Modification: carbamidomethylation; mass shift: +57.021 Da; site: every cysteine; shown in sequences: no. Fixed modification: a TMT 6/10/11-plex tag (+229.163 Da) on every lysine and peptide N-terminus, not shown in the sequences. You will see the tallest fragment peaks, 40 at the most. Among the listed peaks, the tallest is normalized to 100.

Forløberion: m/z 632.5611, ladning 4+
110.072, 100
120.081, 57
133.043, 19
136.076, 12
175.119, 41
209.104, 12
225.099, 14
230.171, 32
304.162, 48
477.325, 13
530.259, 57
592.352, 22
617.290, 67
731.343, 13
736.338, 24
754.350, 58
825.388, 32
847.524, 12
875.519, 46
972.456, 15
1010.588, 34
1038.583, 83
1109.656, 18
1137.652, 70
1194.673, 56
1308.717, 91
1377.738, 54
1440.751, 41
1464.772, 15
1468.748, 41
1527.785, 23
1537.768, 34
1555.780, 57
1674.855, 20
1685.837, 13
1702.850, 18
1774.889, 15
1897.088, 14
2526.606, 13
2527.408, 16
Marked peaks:
175.119: y1
304.162: y2
530.259: y4
617.290: y5
754.350: y6
825.388: y7
972.456: y8
875.519: b3
1038.583: b4
1137.652: b5
1194.673: b6
1308.717: b7
1468.748: b8
1555.780: b9
1702.850: b10
736.338: y6-H2O
1537.768: b9-H2O
847.524: a3
1010.588: a4
1109.656: a5
1440.751: a8
1527.785: a9
1674.855: a10
209.104: internal-AH
225.099: internal-HS
110.072: imm(H)
120.081: imm(F)
133.043: imm(C(cam))
136.076: imm(Y)
230.171: whole tag
Assignment: KCQYVGNCSFAHSPEER (secure, 99%)
Formula: C102[13C]8H169N29[15N]2O33S2; Theoretical neutral mass: 2526.2150 Da; Error: +0.1 ppm; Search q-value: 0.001; Observed mass: 2526.215 Da

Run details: The analysed material came from Homo sapiens. Conditions of this sample: strain: iPSC line with NKX2-1 GFP and SFTPC tdTomato reporters; material: iPSC-derived alveolar epithelial type 2 cells; genotype: doxycycline-inducible KRAS G12D in AAVS1; extract: whole proteome; tmt mix: doxycycline vs vehicle. The peptides come from proteins digested with trypsin. Recorded on Q Exactive HF-X. Multiply charged fragments may be listed at their singly charged m/z, since the data were charge-deconvoluted.